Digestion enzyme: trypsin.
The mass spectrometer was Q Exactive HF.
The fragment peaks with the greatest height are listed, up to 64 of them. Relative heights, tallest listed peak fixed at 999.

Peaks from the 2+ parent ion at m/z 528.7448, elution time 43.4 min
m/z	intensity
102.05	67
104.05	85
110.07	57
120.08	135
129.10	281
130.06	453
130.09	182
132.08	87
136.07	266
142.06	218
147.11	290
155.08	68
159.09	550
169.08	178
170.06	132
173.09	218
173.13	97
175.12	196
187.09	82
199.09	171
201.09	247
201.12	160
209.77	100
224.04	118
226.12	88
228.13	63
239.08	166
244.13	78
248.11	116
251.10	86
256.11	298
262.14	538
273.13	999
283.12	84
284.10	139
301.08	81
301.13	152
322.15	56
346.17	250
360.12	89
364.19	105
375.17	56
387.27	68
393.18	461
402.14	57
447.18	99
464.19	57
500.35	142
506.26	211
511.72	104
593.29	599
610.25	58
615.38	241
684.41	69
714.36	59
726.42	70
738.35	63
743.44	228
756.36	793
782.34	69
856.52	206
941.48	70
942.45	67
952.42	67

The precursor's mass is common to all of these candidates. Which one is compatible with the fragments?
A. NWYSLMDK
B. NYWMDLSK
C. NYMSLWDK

The peptide is NWYSLMDK (A).

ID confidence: very high
Assignments: 104.05: immonium M, 129.10: y_1-H2O+, 130.09: y_1-NH3+, 136.07: immonium Y, 147.11: y_1+, 159.09: immonium W, 173.13: internal-SL-CO, 201.12: internal-SL, 244.13: y_2-H2O+, 251.10: internal-YS, 262.14: y_2+, 273.13: a_2+, 283.12: b_2-H2O+, 284.10: b_2-NH3+, 301.13: b_2+, 346.17: internal-YSL-H2O, 364.19: internal-YSL, 375.17: y_3-H2O+, 393.18: y_3+, 464.19: b_3+, 506.26: y_4+, 593.29: y_5+, 738.35: y_6-H2O+, 756.36: y_6+